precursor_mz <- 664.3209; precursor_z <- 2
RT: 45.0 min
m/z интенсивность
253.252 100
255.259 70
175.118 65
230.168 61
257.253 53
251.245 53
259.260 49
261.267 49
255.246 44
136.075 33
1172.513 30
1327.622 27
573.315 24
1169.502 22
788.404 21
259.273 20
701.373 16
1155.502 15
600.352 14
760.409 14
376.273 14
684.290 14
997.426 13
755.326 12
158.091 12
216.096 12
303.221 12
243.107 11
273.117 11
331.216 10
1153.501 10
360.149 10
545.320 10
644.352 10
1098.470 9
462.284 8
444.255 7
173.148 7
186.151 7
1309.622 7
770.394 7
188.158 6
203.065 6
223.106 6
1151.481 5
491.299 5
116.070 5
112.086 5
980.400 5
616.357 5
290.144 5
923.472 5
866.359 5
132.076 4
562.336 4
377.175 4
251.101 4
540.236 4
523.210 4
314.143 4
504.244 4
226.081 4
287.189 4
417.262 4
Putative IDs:
  [+229.1629]-TNQAGSYSDR - 99%
PTMs: a TMT 6/10/11-plex tag on the N-terminus; Molecular formula: C51[13C]4H87N16[15N]O21; Monoisotopic mass: 1326.6367 Da; Error: -7.1 ppm; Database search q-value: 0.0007; Source protein: Uncharacterized protein (MGAL_10B006584, A0A8B6BZ76); Location: 744-753; Order not shown by the fragments: N2-Q3
Peak assignments:
112.086: immonium R-NH3
136.075: immonium Y
158.091: y1-NH3
175.118: y1
216.096: int(AGS)
230.168: tag ion
273.117: y2-NH3
290.144: y2
303.221: a1
314.143: int(NQA)
331.216: b1
360.149: y3-NH3
377.175: y3
417.262: a2
523.210: y4-NH3
540.236: y4
545.320: a3
573.315: b3
616.357: a4
644.352: b4
684.290: y6
701.373: b5
755.326: y7
760.409: a6
770.394: b6-H2O
788.404: b6
866.359: y8-NH3
980.400: y9-NH3
997.426: y9

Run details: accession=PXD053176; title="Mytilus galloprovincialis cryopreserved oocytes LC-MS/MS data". Organism: Mytilus galloprovincialis. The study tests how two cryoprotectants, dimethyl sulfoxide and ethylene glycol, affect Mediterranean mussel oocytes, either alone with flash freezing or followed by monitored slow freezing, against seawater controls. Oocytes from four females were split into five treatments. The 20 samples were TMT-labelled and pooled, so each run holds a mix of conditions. Conditions of this sample: material: oocytes; multiplexed conditions: seawater control, DMSO 1.5 M, ethylene glycol 1.5 M, each cryoprotectant with flash freezing or monitored slow freezing; fraction: 1. Digestion enzyme: trypsin. Mass spectrometer: LTQ Orbitrap Elite.